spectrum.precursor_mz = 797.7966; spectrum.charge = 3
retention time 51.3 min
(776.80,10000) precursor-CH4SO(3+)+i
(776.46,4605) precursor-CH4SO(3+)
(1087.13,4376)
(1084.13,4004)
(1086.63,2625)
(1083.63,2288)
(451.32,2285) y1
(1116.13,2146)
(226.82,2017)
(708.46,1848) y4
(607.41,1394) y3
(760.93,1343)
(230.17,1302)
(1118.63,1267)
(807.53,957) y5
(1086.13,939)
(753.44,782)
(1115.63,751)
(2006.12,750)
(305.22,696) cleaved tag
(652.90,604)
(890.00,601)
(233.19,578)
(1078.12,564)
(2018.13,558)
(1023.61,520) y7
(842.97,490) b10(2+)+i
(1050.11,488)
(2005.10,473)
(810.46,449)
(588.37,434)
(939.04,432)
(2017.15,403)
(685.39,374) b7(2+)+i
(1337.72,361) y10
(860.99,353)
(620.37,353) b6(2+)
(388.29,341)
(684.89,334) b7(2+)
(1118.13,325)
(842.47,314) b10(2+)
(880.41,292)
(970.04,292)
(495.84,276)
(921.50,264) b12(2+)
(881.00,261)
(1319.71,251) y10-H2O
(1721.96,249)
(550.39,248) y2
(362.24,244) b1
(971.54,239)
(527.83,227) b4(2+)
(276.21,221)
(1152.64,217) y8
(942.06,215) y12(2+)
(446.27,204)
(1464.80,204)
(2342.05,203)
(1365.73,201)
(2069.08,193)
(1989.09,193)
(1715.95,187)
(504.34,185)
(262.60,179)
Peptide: [TMTpro]-GM[Oxidation]LK[TMTpro]GQESEVTGVK[TMTpro]
Estimated confidence: firm, 99%
Mods: a TMTpro tag on the N-terminus, oxidation on M2, a TMTpro tag on K4 and a TMTpro tag on K14 | Chemical formula: C85[13C]21H182N20[15N]6O32S | Mass error: +0.8 ppm | Intensity explained: 43% | Cleavages seen: 10 of 13 | Neutral mass: 2390.368 Da

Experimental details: The digesting enzyme was trypsin. The data come from Orbitrap Fusion Lumos.